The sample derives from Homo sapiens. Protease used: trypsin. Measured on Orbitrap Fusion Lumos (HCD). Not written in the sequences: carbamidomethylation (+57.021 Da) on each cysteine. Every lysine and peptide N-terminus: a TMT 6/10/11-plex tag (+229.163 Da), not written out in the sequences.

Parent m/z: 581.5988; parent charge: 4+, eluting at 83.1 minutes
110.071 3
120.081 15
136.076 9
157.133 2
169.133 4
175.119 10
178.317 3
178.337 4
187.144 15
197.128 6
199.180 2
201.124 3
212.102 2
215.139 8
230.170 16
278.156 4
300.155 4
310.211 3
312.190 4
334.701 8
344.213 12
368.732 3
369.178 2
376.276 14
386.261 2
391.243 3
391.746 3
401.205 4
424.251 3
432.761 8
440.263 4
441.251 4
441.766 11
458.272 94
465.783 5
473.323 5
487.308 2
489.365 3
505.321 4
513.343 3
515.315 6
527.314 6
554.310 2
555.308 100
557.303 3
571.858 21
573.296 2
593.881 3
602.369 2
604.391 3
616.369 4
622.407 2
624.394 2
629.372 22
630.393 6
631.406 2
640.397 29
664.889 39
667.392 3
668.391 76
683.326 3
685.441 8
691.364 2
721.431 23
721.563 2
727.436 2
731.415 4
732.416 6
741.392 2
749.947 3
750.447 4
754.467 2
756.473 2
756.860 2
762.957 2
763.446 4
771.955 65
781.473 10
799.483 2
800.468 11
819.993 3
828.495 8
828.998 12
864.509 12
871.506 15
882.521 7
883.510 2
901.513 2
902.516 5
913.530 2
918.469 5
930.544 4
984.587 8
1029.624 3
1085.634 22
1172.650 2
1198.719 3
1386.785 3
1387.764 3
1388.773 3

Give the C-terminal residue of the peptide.
Arginine, R.

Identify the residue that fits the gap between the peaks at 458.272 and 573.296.
Observed difference: 115.024. Matching residue: aspartate (D). Residue mass: 115.027.

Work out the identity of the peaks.
169.133 [internal-PV-CO], 175.119 [y1], 187.144 [internal-IT-CO], 197.128 [internal-PV], 212.102 [internal-PN], 215.139 [internal-IT], 230.170 [whole tag], 300.155 [internal-LAD], 344.213 [b2], 401.205 [internal-TLAD], 440.263 [y4-H2O], 458.272 [y4], 465.783 [y6++], 515.315 [y7++], 527.314 [a4], 555.308 [b4], 571.858 [y8++], 573.296 [y5], 629.372 [y9++], 640.397 [a5], 664.889 [y10++], 668.391 [b5], 685.441 [internal-DIVK], 721.431 [y11++], 762.957 [y12-H2O++], 763.446 [y12-NH3++], 771.955 [y12++], 781.473 [b6], 828.495 [y13++], 828.998 [y13++ M+1], 864.509 [b7-H2O], 882.521 [b7], 913.530 [y6-NH3], 1029.624 [y7]

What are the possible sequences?
- GGPNIITLADIVKDPVSR	0.99

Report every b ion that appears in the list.
b2, b4, b5, b6 and b7.

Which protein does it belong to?
Casein kinase II subunit alpha (CSNK2A1, P68400), residues 90 to 107 (not unique: other genes encoding it, 1).